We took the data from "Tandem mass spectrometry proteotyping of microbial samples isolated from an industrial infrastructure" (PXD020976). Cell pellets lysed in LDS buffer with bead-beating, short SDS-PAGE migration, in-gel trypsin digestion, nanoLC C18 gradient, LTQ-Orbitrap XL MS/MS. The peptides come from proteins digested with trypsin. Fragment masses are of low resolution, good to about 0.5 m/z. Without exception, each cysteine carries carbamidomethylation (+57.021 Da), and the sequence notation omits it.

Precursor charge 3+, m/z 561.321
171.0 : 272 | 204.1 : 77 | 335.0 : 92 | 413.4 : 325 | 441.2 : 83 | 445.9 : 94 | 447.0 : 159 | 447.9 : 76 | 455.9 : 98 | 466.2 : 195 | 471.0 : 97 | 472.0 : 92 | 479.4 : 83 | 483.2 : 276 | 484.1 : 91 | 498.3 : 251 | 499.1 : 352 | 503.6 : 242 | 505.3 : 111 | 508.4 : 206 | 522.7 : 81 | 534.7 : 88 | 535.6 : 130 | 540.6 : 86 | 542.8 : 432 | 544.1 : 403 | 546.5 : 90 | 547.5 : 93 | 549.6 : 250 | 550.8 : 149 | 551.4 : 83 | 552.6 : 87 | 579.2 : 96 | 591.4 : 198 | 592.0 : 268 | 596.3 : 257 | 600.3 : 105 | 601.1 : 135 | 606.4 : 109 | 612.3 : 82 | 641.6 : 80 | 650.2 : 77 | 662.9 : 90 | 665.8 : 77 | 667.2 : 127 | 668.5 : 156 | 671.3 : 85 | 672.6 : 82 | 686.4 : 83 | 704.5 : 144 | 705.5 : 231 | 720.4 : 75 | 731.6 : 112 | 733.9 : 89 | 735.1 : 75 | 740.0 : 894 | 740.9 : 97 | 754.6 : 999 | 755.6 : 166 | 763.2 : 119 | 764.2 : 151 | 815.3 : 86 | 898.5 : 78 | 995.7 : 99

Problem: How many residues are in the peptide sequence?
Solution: 17 residues long.

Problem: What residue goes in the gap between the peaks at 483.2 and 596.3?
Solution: The gap is 113.1, which matches leucine or isoleucine (L/I), residue mass 113.1.

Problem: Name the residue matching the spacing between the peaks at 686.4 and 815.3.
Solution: The gap equals 128.9 and corresponds to glutamate (E), which has a residue mass of 129.0.

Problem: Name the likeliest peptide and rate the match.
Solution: GVVNIIASLENTPAVGK, 0.99

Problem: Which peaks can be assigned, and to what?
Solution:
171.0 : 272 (unknown) | 204.1 : 77 (y(2)) | 335.0 : 92 (unknown) | 413.4 : 325 (unknown) | 441.2 : 83 (unknown) | 445.9 : 94 (unknown) | 447.0 : 159 (unknown) | 447.9 : 76 (unknown) | 455.9 : 98 (unknown) | 466.2 : 195 (b(5)-NH3) | 471.0 : 97 (unknown) | 472.0 : 92 (unknown) | 479.4 : 83 (unknown) | 483.2 : 276 (b(5)) | 484.1 : 91 (b(5) isotope) | 498.3 : 251 (unknown) | 499.1 : 352 (b(10)^2) | 503.6 : 242 (unknown) | 505.3 : 111 (unknown) | 508.4 : 206 (y(10)^2) | 522.7 : 81 (unknown) | 534.7 : 88 (unknown) | 535.6 : 130 (unknown) | 540.6 : 86 (unknown) | 542.8 : 432 (unknown) | 544.1 : 403 (y(11)^2) | 546.5 : 90 (unknown) | 547.5 : 93 (unknown) | 549.6 : 250 (unknown) | 550.8 : 149 (unknown) | 551.4 : 83 (unknown) | 552.6 : 87 (unknown) | 579.2 : 96 (b(6)-NH3) | 591.4 : 198 (unknown) | 592.0 : 268 (unknown) | 596.3 : 257 (b(6)) | 600.3 : 105 (y(12)^2) | 601.1 : 135 (unknown) | 606.4 : 109 (b(12)^2) | 612.3 : 82 (unknown) | 641.6 : 80 (unknown) | 650.2 : 77 (b(7)-NH3) | 662.9 : 90 (unknown) | 665.8 : 77 (unknown) | 667.2 : 127 (b(7)) | 668.5 : 156 (unknown) | 671.3 : 85 (unknown) | 672.6 : 82 (unknown) | 686.4 : 83 (y(7)) | 704.5 : 144 (unknown) | 705.5 : 231 (unknown) | 720.4 : 75 (unknown) | 731.6 : 112 (unknown) | 733.9 : 89 (unknown) | 735.1 : 75 (unknown) | 740.0 : 894 (b(15)^2) | 740.9 : 97 (unknown) | 754.6 : 999 (b(8) or y(15)-H2O^2) | 755.6 : 166 (unknown) | 763.2 : 119 (unknown) | 764.2 : 151 (unknown) | 815.3 : 86 (y(8)) | 898.5 : 78 (unknown) | 995.7 : 99 (unknown)